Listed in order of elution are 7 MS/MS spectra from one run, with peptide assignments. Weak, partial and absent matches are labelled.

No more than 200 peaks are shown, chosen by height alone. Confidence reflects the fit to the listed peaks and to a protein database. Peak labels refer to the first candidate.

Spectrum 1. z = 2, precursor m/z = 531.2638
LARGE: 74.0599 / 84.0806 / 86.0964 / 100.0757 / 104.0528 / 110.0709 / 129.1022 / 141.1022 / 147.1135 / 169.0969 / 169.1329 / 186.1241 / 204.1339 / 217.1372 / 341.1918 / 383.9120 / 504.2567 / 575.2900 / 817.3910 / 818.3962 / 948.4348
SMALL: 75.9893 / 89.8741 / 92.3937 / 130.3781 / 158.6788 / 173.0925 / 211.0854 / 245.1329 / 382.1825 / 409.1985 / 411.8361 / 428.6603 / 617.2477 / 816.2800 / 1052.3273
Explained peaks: 147.1135 is y1, 341.1918 is y2, 504.2567 is y3, 575.2900 is y4, 817.3910 is y6, 409.1985 is y6^2+, 948.4348 is y7, 245.1329 is b2, 129.1022 is y1-18, 217.1372 is a2, 84.0806 is K-17 immonium, 86.0964 is L/I immonium, 104.0528 is M immonium, 110.0709 is H immonium, 818.3962 is y6 isotope
Proposed peptides: {"IMNQAYH[Carbamidomethyl]K": 0.55, "IMNQAYHK[Carbamidomethyl]": 0.20}

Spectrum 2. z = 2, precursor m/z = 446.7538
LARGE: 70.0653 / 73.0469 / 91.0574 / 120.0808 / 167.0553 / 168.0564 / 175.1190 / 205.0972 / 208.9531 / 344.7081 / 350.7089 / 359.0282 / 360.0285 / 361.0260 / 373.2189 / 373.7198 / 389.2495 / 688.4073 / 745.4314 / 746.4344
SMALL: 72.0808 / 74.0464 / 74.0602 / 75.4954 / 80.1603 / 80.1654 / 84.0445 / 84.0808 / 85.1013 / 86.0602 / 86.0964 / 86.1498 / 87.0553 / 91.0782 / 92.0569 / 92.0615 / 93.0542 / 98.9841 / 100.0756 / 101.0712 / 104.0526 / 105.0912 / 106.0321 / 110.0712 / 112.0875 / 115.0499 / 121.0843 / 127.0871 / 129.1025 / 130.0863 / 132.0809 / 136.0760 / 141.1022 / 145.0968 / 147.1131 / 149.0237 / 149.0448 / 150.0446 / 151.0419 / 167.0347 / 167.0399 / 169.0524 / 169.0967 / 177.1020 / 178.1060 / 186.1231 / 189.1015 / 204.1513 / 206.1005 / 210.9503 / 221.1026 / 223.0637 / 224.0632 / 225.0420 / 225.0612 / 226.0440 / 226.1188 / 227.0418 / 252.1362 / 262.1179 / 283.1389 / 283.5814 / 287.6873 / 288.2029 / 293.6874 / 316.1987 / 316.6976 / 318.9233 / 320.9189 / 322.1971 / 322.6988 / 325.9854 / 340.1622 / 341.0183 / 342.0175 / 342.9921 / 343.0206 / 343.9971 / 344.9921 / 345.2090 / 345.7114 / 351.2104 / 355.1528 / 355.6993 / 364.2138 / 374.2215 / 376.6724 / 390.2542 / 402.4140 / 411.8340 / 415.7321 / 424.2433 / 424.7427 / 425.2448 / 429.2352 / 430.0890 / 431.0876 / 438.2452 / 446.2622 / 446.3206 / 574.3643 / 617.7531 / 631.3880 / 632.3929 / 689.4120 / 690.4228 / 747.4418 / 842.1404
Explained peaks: 175.1190 is y1, 288.2029 is y2, 389.2495 is y3, 574.3643 is y4, 287.6873 is y4^2+, 631.3880 is y5, 316.1987 is y5^2+, 688.4073 is y6, 344.7081 is y6^2+, 745.4314 is y7, 373.2189 is y7^2+, 205.0972 is b2, 262.1179 is b3, 364.2138 is y7-18^2+, 177.1020 is a2, 74.0602 is T immonium, 86.0964 is L/I immonium, 112.0875 is R-17 immonium, 120.0808 is F immonium, 121.0843 is F immonium isotope, 178.1060 is a2 isotope, 206.1005 is b2 isotope, 316.6976 is y5^2+ isotope, 345.2090 is y6^2+ isotope, 345.7114 is y6^2+ 2nd isotope, 373.7198 is y7^2+ isotope, 374.2215 is y7^2+ 2nd isotope, 390.2542 is y3 isotope, 632.3929 is y5 isotope, 689.4120 is y6 isotope, 746.4344 is y7 isotope, 747.4418 is y7 2nd isotope
Proposed peptides: {"FGGGK[Carbamidomethyl]TLR": 0.90}
Intensity explained: 38%; From protein: Urease subunit beta (ureB, P69996); Species: Helicobacter pylori

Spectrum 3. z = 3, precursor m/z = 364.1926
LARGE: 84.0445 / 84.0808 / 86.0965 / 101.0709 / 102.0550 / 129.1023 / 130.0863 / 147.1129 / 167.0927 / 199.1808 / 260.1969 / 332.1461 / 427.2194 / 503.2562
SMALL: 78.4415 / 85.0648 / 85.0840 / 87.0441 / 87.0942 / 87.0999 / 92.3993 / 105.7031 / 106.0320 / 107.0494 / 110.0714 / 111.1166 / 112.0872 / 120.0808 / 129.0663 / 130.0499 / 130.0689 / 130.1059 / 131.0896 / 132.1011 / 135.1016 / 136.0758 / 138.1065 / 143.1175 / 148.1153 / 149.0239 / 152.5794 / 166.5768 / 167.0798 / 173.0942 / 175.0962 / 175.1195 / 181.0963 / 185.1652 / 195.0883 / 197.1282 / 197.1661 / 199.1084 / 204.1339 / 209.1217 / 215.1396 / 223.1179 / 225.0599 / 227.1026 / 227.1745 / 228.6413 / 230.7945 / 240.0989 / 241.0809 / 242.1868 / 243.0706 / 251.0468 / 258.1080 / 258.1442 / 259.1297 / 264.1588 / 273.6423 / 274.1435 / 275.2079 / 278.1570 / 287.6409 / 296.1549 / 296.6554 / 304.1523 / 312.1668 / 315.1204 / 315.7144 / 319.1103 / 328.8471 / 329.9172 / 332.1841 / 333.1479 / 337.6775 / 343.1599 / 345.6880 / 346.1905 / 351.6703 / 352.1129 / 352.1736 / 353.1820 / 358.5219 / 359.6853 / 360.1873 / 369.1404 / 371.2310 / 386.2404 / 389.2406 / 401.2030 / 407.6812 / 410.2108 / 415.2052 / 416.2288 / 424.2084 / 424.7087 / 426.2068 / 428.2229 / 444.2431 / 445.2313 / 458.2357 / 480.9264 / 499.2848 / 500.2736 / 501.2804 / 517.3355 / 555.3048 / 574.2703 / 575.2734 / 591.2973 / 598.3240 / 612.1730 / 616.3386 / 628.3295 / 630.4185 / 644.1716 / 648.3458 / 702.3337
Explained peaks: 147.1129 is y1, 260.1969 is y2, 389.2406 is y3, 332.1461 is b2, 166.5768 is b2^2+, 445.2313 is b3, 223.1179 is b3^2+, 574.2703 is b4, 287.6409 is b4^2+, 702.3337 is b5, 351.6703 is b5^2+, 129.1023 is y1-18, 130.0863 is y1-17, 242.1868 is y2-18, 371.2310 is y3-18, 499.2848 is y4-18, 500.2736 is y4-17, 628.3295 is y5-18, 427.2194 is b3-18, 343.1599 is b5-17^2+, 407.6812 is b6-17^2+, 167.0927 is a1, 304.1523 is a2, 358.5219 is precursor-17^3+, 240.0989 is int(EQ-18), 258.1080 is int(EQ), 84.0445 is E-18 immonium, 84.0808 is K-17 immonium, 86.0965 is L/I immonium, 101.0709 is Q immonium, 102.0550 is E immonium, 110.0714 is H immonium, 85.0840 is K-17 immonium isotope, 87.0999 is L/I immonium isotope, 131.0896 is y1-17 isotope, 148.1153 is y1 isotope, 167.0798 is b2^2+ isotope, 333.1479 is b2 isotope, 352.1736 is b5^2+ isotope, 428.2229 is b3-18 isotope, 501.2804 is y4-17 isotope, 575.2734 is b4 isotope
Proposed peptides: {"H[Carbamidomethyl]HLEQELK": 0.40, "[Carbamidomethyl]-HHLEQELK": 0.30, "HH[Carbamidomethyl]LEQELK": 0.15}

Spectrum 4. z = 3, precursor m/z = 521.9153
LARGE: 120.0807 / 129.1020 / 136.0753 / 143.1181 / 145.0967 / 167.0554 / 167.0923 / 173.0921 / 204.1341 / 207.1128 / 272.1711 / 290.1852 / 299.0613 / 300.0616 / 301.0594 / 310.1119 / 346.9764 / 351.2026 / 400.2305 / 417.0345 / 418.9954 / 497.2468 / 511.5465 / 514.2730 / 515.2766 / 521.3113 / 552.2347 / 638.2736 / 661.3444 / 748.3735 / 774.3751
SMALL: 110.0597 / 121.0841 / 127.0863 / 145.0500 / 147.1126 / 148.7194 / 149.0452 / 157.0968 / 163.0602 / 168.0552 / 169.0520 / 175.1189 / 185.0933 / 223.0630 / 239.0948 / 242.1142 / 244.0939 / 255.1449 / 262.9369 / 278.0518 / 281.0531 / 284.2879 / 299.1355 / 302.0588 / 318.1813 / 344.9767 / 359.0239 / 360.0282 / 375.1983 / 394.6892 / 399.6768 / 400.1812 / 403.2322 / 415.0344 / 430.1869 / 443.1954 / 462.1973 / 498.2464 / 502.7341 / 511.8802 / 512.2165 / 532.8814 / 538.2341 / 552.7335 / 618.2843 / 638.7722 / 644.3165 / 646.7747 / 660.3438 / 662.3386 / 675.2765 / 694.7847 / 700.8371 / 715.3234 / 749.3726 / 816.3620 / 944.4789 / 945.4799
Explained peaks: 175.1189 is y1, 272.1711 is y2, 400.2305 is y3, 514.2730 is y4, 661.3444 is y5, 748.3735 is y6, 700.8371 is y12^2+, 816.3620 is b7, 255.1449 is y2-17, 497.2468 is y4-17, 644.3165 is y5-17, 399.6768 is b7-18^2+, 443.1954 is b8-18^2+, 638.2736 is b11-17^2+, 120.0807 is F immonium, 136.0753 is Y immonium, 121.0841 is F immonium isotope, 498.2464 is y4-17 isotope, 515.2766 is y4 isotope, 638.7722 is b11-17^2+ isotope, 749.3726 is y6 isotope
Proposed peptides: {"YKH[Carbamidomethyl]DGGTSFNQPR": 0.35, "[Carbamidomethyl]-YKHDGGTSFNQPR": 0.15, "YK[Carbamidomethyl]HDGGTSFNQPR": 0.15, "YKHD[Carbamidomethyl]GGTSFNQPR": 0.10}

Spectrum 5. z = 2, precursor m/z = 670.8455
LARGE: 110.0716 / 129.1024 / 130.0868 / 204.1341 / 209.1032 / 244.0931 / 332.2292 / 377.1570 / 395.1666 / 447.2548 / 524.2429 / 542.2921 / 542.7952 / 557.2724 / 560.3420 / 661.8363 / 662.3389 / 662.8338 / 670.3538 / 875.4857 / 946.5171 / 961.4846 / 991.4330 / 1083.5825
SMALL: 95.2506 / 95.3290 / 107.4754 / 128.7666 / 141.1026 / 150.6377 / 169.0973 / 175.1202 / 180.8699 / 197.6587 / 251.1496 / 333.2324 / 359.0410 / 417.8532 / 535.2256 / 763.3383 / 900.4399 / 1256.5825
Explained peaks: 332.2292 is y2, 447.2548 is y3, 560.3420 is y4, 875.4857 is y7, 946.5171 is y8, 1083.5825 is y9, 542.2921 is y9^2+, 395.1666 is b3, 129.1024 is y1-18, 130.0868 is y1-17, 377.1570 is b3-18, 535.2256 is b5-18, 763.3383 is b7-18, 991.4330 is b9-18, 661.8363 is precursor-18^2+, 209.1032 is int(HA), 110.0716 is H immonium, 333.2324 is y2 isotope, 542.7952 is y9^2+ isotope, 662.3389 is precursor-18^2+ isotope
Proposed peptides: {"EQHASLDLDK[Carbamidomethyl]K": 0.70}

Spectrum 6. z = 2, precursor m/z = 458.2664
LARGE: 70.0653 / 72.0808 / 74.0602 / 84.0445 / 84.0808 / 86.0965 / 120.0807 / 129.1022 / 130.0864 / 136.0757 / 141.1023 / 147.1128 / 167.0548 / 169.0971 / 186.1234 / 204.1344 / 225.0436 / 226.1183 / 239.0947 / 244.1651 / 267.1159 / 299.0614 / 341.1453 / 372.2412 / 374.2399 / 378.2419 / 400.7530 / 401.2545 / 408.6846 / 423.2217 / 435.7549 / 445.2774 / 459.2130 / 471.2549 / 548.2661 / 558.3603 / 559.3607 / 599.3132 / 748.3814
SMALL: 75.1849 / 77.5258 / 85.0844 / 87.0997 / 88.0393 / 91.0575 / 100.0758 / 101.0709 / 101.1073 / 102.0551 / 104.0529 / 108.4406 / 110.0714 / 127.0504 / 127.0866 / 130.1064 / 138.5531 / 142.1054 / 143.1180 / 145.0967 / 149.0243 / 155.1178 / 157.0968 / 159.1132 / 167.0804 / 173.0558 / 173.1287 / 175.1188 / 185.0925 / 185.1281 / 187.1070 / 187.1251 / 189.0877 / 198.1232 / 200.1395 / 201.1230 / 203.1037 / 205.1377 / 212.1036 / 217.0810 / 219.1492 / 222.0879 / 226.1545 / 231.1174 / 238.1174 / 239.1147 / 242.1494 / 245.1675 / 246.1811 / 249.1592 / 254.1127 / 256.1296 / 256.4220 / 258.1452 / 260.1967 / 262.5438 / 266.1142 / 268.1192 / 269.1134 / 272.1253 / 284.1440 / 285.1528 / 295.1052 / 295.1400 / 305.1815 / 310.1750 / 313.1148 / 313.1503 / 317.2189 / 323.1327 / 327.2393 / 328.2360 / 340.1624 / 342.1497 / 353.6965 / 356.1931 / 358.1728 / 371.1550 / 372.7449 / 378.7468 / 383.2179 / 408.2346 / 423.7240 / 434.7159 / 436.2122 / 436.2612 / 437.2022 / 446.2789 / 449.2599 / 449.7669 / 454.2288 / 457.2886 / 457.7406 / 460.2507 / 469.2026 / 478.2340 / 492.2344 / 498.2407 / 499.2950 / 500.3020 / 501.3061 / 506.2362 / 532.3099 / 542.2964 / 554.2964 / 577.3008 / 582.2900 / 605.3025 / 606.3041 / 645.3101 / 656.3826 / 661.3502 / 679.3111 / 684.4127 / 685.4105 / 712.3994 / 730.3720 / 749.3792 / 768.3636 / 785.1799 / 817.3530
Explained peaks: 147.1128 is y1, 204.1344 is y2, 317.2189 is y3, 374.2399 is y4, 445.2774 is y5, 558.3603 is y6, 372.2412 is y7^2+, 400.7530 is y8^2+, 173.0558 is b2, 358.1728 is b3, 471.2549 is b4, 542.2964 is b5, 599.3132 is b6, 712.3994 is b7, 129.1022 is y1-18, 130.0864 is y1-17, 186.1234 is y2-18, 187.1070 is y2-17, 340.1624 is b3-18, 341.1453 is b3-17, 454.2288 is b4-17, 582.2900 is b6-17, 88.0393 is a1, 449.2599 is precursor-18^2+, 242.1494 is int(IAG), 84.0808 is K-17 immonium, 86.0965 is L/I immonium, 101.1073 is K immonium, 85.0844 is K-17 immonium isotope, 87.0997 is L/I immonium isotope, 130.1064 is y1-18 isotope, 187.1251 is y2-18 isotope, 205.1377 is y2 isotope, 342.1497 is b3-17 isotope, 372.7449 is y7^2+ isotope, 401.2545 is y8^2+ isotope, 446.2789 is y5 isotope, 559.3607 is y6 isotope
Proposed peptides: {"DGK[Carbamidomethyl]IAGIGK": 0.70}

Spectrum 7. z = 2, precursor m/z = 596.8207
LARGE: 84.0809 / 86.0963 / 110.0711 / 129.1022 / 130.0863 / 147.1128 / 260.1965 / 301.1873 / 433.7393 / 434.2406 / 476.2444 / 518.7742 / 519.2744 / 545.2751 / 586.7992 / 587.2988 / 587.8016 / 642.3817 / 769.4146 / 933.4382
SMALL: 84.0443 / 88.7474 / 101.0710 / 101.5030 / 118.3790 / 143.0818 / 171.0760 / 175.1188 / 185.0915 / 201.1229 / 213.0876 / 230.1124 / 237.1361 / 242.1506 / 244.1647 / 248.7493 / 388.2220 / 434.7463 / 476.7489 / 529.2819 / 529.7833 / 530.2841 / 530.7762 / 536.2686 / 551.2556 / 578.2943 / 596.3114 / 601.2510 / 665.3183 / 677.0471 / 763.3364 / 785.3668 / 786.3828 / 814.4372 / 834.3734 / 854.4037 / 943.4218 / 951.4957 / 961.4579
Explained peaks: 147.1128 is y1, 260.1965 is y2, 642.3817 is y6, 814.4372 is y8, 951.4957 is y9, 476.2444 is y9^2+, 143.0818 is b2, 242.1506 is b3, 551.2556 is b6, 763.3364 is b8, 834.3734 is b9, 933.4382 is b10, 129.1022 is y1-18, 130.0863 is y1-17, 84.0809 is K-17 immonium, 86.0963 is L/I immonium, 110.0711 is H immonium, 476.7489 is y9^2+ isotope
Proposed peptides: {"AAVHGDPDAVIK": 0.99}
Intensity explained: 39%; From protein: Malate:quinone oxidoreductase (mqo, O24913); Species: Helicobacter pylori; Peptide ends: one end was not made by the enzyme

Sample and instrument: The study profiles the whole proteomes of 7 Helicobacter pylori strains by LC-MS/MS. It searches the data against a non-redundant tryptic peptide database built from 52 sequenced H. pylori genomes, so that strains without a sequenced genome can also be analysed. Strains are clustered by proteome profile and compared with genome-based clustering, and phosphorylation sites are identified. The sample: organism: Helicobacter pylori. Cleaved with trypsin.